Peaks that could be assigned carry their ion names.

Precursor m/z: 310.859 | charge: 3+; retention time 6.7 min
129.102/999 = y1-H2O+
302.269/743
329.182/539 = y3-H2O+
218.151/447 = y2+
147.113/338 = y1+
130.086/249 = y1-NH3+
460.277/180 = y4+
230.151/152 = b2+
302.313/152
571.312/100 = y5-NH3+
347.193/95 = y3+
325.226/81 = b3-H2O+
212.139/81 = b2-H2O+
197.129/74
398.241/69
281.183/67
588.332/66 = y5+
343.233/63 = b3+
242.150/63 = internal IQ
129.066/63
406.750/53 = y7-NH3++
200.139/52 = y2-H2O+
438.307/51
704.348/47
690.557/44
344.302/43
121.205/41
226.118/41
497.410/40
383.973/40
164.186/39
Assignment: TKIQLEAK (confidence 99%)
Modifications: none
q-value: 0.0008
Precursor neutral mass: 929.555 Da

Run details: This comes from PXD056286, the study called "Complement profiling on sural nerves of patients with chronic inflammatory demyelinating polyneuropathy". Organism(s): Homo sapiens. Recorded for this sample: material: sural nerve. Proteins were digested with trypsin. Precursors were fragmented using HCD; instrument: Q Exactive HF.